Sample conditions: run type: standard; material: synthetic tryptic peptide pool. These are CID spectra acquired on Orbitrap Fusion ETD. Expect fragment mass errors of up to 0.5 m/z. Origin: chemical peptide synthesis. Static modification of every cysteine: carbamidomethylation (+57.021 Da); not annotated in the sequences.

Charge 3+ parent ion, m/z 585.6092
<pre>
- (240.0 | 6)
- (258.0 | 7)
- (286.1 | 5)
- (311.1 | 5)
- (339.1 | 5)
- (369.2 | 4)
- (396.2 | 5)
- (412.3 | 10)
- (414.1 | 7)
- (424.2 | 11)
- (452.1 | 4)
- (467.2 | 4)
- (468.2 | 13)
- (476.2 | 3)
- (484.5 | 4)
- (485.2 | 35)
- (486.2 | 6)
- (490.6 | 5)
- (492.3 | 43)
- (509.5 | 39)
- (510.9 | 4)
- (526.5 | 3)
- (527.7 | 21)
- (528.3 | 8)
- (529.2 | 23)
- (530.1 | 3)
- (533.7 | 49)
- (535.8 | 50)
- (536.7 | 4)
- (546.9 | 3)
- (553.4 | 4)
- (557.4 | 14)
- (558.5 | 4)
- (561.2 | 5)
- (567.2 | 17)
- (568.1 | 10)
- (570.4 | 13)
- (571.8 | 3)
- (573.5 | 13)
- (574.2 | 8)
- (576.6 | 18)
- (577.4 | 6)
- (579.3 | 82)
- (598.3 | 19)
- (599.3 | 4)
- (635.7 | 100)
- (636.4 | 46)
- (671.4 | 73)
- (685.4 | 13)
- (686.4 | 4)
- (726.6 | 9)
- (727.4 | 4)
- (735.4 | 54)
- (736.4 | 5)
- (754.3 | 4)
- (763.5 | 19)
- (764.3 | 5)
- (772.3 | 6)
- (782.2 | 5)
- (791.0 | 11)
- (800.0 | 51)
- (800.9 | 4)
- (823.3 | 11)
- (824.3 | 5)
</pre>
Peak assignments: 635.7 is y11++, 579.3 is y10++, 671.4 is y12++, 735.4 is y13++, 800.0 is y14++, 535.8 is y9++, 533.7 is y14+++, 492.3 is y8++, 485.2 is b5, 598.3 is b6, 468.2 is y4 or b5-NH3, 685.4 is b7, 570.4 is y10-H2O++ or a6, 823.3 is y7, 424.2 is y11+++, 791.0 is b15++ or y14-H2O++, 412.3 is y7++, 414.1 is b4, 772.3 is b8, 486.2 is b5 13C, 286.1 is b3, 824.3 is y7 13C, 599.3 is b6 13C, 369.2 is y3, 686.4 is b7 13C
What it could be:
- GVEQAISSCPEEVHGR | high
Modified residues: only the fixed ones; Intensity explained: 65%; Bond coverage: 9 of 15; Termini: one end was not made by the enzyme